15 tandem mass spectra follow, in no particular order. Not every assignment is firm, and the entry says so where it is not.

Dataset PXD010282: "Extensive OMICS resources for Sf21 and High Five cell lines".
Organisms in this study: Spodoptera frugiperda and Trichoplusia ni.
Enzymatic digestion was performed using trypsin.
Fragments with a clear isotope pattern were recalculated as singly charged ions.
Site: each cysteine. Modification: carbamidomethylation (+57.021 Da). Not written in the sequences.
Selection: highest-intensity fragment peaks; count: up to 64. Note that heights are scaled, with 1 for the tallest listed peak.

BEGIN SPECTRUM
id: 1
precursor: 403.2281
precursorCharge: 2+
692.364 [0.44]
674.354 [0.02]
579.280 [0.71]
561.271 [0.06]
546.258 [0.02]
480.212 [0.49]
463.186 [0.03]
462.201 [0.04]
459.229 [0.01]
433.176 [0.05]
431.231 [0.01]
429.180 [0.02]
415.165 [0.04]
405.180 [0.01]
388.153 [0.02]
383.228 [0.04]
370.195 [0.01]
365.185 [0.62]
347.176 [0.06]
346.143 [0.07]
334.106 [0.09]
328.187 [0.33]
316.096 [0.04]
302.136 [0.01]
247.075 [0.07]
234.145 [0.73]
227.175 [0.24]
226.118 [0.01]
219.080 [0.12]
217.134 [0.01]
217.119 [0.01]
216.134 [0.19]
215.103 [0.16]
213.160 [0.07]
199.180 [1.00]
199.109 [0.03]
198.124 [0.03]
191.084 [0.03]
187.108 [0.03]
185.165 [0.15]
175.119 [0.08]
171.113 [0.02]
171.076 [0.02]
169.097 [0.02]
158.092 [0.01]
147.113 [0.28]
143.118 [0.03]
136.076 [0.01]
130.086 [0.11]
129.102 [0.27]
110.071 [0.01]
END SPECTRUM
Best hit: ILVDMSK
Assignment confidence: near certain, 98%
Alternatives: none close
Labelled peaks:
mz,ion
129.102,y1-H2O
130.086,y1-NH3
147.113,y1
185.165,internal LV-CO
187.108,internal VD-CO
191.084,internal MS-CO
199.180,a2
213.160,internal LV
215.103,internal VD
216.134,y2-H2O
217.119,y2-NH3
219.080,internal MS
227.175,b2
234.145,y2
247.075,internal DM
316.096,internal DMS-H2O
328.187,internal LVD
334.106,internal DMS
346.143,internal VDM
347.176,y3-H2O
365.185,y3
433.176,internal VDMS
459.229,internal LVDM
462.201,y4-H2O
463.186,y4-NH3
480.212,y4
561.271,y5-H2O
579.280,y5
674.354,y6-H2O
692.364,y6

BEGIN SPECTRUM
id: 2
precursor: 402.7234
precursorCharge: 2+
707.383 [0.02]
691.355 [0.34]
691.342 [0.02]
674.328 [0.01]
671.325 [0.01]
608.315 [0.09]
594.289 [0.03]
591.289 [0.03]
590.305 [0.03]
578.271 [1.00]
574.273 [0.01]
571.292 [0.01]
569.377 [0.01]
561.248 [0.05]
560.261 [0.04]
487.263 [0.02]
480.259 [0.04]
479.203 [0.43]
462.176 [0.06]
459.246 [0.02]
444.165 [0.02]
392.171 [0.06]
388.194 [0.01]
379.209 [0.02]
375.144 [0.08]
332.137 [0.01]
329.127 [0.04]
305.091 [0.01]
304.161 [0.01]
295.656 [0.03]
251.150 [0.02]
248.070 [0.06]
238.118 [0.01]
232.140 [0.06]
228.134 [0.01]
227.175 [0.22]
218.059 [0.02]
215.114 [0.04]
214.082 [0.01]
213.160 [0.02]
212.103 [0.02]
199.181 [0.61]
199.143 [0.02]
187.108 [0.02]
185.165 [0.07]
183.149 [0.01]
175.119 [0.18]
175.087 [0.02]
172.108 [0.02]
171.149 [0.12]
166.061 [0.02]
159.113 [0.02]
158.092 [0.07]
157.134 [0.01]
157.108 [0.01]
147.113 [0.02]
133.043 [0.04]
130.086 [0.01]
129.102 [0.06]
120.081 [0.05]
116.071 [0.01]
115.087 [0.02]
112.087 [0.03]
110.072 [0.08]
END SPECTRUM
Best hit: ILVSCGR
Assignment confidence: very likely, 95%
Alternatives: none close
Labelled peaks:
mz,ion
112.087,Imm-R-NH3
133.043,Imm-C(cam)
157.108,y1-H2O
158.092,y1-NH3
159.113,internal VS-CO
175.119,y1
185.165,internal LV-CO
187.108,internal VS
199.181,a2
213.160,internal LV
215.114,y2-NH3
218.059,internal CG
227.175,b2
232.140,y2
248.070,internal SC
305.091,internal SCG
375.144,y3-NH3
392.171,y3
462.176,y4-NH3
479.203,y4
560.261,y5-H2O
561.248,y5-NH3
578.271,y5
674.328,y6-NH3
691.355,y6

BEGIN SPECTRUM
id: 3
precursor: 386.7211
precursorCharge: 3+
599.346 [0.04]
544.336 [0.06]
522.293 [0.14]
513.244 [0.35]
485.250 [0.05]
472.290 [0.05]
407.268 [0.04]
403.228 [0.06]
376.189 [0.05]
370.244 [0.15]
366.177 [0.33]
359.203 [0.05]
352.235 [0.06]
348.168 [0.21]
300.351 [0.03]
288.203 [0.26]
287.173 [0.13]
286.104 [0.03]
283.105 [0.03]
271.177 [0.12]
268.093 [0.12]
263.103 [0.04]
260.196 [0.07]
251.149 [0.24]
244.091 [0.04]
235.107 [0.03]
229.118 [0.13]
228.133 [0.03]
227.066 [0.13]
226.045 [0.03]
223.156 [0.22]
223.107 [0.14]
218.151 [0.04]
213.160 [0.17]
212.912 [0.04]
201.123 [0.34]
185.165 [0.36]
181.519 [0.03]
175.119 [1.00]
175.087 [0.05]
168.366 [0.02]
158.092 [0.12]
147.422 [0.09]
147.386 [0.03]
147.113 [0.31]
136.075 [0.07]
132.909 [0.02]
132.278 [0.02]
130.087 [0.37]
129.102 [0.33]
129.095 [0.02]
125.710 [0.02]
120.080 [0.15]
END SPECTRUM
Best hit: no reliable match

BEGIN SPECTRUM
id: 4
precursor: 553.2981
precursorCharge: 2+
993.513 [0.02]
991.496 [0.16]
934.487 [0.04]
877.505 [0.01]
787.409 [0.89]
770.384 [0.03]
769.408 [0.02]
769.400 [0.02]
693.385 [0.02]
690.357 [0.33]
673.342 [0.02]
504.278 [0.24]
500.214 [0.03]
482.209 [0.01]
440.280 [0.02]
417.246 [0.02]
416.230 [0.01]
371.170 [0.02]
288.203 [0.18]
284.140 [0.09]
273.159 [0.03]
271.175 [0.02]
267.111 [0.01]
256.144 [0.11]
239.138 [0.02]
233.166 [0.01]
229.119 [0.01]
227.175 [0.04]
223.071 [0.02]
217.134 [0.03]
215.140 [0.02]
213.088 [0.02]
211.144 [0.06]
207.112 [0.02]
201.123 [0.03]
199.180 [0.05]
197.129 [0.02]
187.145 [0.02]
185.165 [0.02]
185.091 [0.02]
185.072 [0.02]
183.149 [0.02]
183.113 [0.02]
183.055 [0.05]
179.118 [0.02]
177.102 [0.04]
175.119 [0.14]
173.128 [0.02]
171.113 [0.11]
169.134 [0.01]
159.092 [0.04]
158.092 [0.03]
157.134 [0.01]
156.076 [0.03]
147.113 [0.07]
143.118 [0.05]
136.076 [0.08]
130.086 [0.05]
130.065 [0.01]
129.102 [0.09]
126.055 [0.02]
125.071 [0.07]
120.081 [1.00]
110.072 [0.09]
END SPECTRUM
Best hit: no confident match

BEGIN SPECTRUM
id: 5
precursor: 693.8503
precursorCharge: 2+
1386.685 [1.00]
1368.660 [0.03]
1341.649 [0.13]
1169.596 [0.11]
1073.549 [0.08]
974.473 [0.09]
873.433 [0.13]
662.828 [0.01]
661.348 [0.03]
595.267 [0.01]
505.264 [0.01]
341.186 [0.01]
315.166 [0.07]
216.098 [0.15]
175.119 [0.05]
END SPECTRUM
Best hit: not identified

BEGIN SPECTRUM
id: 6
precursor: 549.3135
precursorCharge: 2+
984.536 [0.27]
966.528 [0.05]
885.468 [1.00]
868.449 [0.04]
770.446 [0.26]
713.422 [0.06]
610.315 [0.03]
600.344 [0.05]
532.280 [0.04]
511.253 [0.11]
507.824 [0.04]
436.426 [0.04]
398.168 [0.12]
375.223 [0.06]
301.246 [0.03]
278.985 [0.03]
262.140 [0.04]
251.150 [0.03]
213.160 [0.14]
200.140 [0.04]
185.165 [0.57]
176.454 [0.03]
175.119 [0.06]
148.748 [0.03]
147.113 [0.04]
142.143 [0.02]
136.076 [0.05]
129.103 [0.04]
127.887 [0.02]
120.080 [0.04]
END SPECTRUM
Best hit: no peptide assigned

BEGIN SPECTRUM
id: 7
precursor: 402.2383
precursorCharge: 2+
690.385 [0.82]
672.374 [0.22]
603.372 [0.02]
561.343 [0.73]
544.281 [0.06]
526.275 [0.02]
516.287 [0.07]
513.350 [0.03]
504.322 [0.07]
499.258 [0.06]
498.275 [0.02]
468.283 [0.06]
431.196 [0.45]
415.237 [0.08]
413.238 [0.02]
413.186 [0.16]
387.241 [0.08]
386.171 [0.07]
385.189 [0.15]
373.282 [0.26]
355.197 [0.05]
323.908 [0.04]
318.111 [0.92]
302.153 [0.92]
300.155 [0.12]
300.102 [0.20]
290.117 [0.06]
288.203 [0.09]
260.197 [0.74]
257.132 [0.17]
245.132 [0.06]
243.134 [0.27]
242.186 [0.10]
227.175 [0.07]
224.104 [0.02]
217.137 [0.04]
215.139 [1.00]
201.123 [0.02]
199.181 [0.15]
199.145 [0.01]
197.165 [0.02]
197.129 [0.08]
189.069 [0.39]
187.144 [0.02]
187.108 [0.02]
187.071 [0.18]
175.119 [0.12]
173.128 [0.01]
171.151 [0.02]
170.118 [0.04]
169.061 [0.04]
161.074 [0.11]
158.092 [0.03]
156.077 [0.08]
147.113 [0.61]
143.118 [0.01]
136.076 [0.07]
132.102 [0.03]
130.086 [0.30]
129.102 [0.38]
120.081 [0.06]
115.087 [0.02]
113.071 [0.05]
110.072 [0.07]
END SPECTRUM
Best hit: IEGMLIK
Assignment confidence: very likely, 95%
Alternatives: none close
Labelled peaks:
mz,ion
129.102,y1-H2O
130.086,y1-NH3
147.113,y1
161.074,internal GM-CO
169.061,internal EG-H2O
187.071,internal EG
189.069,internal GM
199.181,internal LI-CO
215.139,a2
217.137,internal ML-CO
227.175,internal LI
242.186,y2-H2O
243.134,b2
245.132,internal ML
260.197,y2
300.102,internal EGM-H2O
300.155,b3
302.153,internal GML
318.111,internal EGM
373.282,y3
413.186,b4-H2O
415.237,internal GMLI
431.196,b4
504.322,y4
516.287,a5
544.281,b5
561.343,y5
672.374,y6-H2O
690.385,y6

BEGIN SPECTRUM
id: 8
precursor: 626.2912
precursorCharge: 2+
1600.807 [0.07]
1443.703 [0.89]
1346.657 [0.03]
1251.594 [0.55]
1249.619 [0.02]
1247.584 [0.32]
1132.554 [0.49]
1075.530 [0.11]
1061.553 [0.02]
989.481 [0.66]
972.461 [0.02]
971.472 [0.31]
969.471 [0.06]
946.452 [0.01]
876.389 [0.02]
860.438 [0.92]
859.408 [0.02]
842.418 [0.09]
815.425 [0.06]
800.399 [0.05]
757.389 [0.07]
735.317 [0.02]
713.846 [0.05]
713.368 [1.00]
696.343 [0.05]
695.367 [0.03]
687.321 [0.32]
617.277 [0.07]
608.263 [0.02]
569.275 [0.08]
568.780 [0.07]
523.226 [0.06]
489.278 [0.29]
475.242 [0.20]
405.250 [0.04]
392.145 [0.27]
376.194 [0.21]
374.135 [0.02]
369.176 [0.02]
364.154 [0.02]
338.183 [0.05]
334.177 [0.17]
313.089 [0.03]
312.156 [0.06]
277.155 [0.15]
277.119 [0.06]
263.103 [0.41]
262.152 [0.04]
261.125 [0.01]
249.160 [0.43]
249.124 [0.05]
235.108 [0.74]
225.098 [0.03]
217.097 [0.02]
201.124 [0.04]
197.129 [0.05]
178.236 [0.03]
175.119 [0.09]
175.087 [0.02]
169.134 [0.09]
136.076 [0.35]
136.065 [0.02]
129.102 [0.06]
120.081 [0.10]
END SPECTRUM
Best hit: DFEFSHLNSR
Assignment confidence: very likely, 95%
Alternatives: none close
Labelled peaks:
mz,ion
120.081,Imm-F
175.119,y1
225.098,internal SH
235.108,a2
249.124,internal FE-CO
262.152,y2
263.103,b2
277.119,internal FE
338.183,internal SHL
364.154,a3
374.135,b3-H2O
376.194,y3
392.145,b3
489.278,y4
568.780,y9(2+)
696.343,y6-NH3
713.368,y6
860.438,y7
876.389,b7
971.472,y8-H2O
972.461,y8-NH3
989.481,y8

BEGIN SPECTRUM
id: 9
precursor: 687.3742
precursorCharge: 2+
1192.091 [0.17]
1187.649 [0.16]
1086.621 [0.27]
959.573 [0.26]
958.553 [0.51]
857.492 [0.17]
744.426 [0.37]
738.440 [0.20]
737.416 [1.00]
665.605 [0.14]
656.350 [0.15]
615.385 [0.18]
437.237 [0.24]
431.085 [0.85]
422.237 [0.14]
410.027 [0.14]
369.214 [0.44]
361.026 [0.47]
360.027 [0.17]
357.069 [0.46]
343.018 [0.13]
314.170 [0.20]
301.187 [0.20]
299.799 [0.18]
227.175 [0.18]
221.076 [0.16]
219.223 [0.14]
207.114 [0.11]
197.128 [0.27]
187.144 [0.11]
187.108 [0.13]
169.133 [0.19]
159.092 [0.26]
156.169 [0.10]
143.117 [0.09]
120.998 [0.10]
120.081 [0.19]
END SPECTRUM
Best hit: unidentified

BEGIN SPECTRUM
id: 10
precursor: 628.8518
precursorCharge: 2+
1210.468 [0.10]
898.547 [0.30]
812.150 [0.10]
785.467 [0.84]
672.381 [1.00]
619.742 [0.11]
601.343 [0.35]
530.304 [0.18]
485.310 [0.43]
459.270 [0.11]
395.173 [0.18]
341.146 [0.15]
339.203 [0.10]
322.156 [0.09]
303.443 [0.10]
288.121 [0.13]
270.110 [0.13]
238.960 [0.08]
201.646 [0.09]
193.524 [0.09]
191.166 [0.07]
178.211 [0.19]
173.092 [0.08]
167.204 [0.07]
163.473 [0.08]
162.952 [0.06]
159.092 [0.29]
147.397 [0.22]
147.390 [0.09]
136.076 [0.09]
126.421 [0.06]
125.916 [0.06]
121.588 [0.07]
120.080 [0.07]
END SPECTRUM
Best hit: EASATKLPLNGR
Assignment confidence: long shot, 35%
Alternatives: EASATKLPINGR (long shot, 35%)
Labelled peaks (best match):
mz,ion
173.092,a2
270.110,b3-H2O
288.121,b3
341.146,b4-H2O
459.270,y4
898.547,y8

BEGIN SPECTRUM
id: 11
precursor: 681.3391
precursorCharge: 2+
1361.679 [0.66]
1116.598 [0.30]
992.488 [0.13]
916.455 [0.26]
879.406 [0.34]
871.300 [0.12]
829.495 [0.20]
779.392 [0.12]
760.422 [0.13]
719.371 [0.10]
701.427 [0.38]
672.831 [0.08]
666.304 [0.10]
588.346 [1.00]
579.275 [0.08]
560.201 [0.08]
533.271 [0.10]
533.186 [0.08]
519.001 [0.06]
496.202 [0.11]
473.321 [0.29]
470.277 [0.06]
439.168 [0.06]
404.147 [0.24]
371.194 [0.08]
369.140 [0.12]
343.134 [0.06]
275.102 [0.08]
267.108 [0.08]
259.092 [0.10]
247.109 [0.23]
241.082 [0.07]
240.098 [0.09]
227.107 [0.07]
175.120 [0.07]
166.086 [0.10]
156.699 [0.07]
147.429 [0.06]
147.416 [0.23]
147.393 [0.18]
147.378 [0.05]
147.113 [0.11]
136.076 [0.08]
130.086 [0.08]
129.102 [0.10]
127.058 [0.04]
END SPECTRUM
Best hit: no reliable match

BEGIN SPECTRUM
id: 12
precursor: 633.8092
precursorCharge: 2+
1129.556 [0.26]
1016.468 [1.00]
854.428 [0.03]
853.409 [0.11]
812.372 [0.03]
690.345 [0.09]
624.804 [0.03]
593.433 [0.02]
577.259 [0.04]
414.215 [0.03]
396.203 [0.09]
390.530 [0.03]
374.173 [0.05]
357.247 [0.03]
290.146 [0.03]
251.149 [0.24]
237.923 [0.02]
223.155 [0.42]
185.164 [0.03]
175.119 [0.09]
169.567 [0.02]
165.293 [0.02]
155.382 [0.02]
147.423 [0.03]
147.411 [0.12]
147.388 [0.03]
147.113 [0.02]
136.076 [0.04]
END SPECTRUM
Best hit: HLPLPCNEMR
Assignment confidence: long shot, 30%
Alternatives: none close
Labelled peaks:
mz,ion
175.119,y1
223.155,a2
251.149,b2
624.804,prec-H2O(2+)
1016.468,y8
1129.556,y9

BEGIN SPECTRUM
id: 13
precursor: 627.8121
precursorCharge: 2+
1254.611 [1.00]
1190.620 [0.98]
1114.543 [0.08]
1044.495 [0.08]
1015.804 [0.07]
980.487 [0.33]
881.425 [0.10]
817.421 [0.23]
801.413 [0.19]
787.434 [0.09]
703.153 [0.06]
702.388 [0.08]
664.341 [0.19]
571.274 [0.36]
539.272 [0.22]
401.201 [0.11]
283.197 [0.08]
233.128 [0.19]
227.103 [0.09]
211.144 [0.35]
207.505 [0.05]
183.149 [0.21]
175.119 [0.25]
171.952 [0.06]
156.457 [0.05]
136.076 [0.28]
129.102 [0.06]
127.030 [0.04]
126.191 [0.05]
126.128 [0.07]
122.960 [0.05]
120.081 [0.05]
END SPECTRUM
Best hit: none found

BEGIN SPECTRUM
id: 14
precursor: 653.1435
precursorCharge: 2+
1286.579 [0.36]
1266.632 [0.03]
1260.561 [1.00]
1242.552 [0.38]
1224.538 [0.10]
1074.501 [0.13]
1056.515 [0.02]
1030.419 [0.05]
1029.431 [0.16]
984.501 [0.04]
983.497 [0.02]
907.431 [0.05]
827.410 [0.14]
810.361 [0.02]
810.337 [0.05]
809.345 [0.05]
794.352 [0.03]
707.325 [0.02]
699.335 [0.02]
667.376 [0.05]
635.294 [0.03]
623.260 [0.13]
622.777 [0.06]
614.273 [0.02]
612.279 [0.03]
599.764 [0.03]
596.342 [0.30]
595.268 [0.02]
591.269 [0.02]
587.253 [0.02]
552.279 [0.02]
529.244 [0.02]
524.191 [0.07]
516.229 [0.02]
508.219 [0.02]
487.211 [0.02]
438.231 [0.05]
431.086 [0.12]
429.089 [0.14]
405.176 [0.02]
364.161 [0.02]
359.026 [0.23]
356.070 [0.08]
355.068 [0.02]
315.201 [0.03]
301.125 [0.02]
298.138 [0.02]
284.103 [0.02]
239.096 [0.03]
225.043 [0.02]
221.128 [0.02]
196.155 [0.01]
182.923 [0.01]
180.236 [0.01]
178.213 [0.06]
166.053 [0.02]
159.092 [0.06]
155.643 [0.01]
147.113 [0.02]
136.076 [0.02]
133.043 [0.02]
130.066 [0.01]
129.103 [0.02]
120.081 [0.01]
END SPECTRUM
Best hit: no peptide assigned

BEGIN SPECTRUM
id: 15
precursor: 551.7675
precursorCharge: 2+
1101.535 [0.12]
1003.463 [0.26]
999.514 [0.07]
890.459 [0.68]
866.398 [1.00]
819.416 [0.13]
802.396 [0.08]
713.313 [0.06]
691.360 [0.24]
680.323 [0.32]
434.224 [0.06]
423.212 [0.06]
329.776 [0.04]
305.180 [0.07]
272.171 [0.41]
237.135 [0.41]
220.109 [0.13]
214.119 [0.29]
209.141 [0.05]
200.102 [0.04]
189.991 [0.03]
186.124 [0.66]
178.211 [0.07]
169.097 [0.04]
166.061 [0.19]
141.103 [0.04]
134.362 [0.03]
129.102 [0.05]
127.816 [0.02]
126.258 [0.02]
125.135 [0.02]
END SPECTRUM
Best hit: VHWTTSESR
Assignment confidence: likely, 65%
Alternatives: none close
Labelled peaks:
mz,ion
209.141,a2
237.135,b2
423.212,b3
680.323,y6
866.398,y7
1003.463,y8